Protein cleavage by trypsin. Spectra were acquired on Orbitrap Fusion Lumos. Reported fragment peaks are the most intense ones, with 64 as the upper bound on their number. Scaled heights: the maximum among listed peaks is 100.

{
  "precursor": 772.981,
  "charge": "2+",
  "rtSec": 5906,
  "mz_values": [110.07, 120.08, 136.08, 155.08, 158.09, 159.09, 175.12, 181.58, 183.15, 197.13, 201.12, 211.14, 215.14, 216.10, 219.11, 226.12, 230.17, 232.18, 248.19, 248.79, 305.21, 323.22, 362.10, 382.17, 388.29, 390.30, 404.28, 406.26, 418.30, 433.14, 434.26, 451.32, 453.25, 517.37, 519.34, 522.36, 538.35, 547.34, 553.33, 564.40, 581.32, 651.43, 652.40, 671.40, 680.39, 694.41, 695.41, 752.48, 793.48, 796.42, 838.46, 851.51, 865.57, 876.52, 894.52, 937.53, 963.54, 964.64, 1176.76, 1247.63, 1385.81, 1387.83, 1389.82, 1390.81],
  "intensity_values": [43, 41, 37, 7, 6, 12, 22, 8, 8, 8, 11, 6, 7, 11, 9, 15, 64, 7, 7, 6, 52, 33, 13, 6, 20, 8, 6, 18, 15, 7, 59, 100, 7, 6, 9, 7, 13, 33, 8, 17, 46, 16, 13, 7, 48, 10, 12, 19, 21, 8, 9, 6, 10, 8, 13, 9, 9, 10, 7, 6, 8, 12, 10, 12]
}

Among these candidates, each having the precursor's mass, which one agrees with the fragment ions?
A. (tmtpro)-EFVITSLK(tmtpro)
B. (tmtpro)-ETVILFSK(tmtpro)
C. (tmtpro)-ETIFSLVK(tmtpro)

The answer is A.

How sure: firm, 99%
Fragment annotation:
120.08  immonium F
197.13  IT-H2O internal
201.12  SL internal
215.14  IT internal
305.21  tag ion
406.26  a1
434.26  b1
451.32  y1
553.33  a2
564.40  y2
581.32  b2
651.43  y3
652.40  a3
680.39  b3
752.48  y4
793.48  b4
865.57  y5
876.52  b5-H2O
894.52  b5
963.54  b6-H2O
964.64  y6